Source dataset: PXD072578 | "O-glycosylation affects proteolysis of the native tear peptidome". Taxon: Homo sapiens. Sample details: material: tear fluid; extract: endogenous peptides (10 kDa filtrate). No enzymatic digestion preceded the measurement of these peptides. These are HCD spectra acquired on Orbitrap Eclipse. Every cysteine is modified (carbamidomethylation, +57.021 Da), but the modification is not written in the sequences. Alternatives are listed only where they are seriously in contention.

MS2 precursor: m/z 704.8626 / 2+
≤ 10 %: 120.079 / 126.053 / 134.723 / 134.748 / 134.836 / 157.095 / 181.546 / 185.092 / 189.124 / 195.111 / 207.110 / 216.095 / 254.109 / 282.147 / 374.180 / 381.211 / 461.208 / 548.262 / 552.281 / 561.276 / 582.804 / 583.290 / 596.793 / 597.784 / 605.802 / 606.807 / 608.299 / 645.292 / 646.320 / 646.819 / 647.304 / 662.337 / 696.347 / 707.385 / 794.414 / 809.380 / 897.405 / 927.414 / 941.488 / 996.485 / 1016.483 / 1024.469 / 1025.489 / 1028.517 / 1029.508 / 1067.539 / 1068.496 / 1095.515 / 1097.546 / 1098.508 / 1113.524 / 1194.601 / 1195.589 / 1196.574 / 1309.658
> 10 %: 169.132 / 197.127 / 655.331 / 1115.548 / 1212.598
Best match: VPPSSFSRFSQAV, 0.99
Chemical formula: C64H97N17O19; Theoretical neutral mass: 1407.7147 Da; Precursor mass error: -2.8 ppm; Explained intensity: 79%; From protein: Opiorphin prepropeptide (OPRPN, Q99935); Residues the ladder does not order: R8-Q11
Assignments: 120.079 = imm. F | 169.132 = a2 | 185.092 = internal PS | 189.124 = y2 | 195.111 = internal PP | 197.127 = b2 | 282.147 = internal PPS | 381.211 = b4 | 606.807 = y11(2+) | 646.320 = b12(2+) | 646.819 = y12-17(2+) | 655.331 = y12(2+) | 696.347 = precursor-17(2+) | 707.385 = y6 | 794.414 = y7 | 941.488 = y8 | 1028.517 = y9 | 1097.546 = y10-18 | 1098.508 = y10-17 | 1115.548 = y10 | 1194.601 = y11-18 | 1195.589 = y11-17 | 1212.598 = y11 | 1309.658 = y12